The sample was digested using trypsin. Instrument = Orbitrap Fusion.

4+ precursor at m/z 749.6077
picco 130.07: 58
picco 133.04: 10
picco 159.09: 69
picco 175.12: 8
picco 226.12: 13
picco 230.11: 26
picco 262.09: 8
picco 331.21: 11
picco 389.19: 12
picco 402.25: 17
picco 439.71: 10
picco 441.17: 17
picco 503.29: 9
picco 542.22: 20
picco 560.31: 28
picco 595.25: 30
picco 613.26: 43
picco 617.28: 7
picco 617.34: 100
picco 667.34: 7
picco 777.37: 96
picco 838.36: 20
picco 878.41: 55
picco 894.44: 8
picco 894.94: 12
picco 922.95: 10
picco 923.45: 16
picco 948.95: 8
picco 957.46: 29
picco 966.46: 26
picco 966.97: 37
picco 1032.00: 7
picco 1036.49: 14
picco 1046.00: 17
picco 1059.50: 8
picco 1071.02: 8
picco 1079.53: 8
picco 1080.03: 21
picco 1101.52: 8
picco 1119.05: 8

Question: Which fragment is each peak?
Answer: imm C(cam) (133.04) | imm W (159.09) | y1 (175.12) | PQ internal (226.12) | QT internal (230.11) | TC[Carbamidomethyl] internal (262.09) | y3 (331.21) | y8++ (389.19) | y4 (402.25) | y9++ (439.71) | b4 (441.17) | y5 (503.29) | b5 (542.22) | y6 (560.31) | b6-H2O (595.25) | b6 (613.26) | y7 (617.34) | y8 (777.37) | b8 (838.36) | y9 (878.41) | b16++ (894.44) | b16++ isotope (894.94) | b17++ (922.95) | b17++ isotope (923.45) | b18-H2O++ (957.46) | b18++ (966.46) | y18++ (966.97) | b19++ (1059.50) | y20-NH3++ (1071.02) | y20++ (1079.53) | b20-NH3++ (1101.52)

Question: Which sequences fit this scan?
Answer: SSEHTAPQPQLRPQTEGSWTC[Carbamidomethyl]GGTAGVR
Confidence: 0.99

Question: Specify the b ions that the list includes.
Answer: b4, b5, b6, b8, b16, b17, b18 and b19.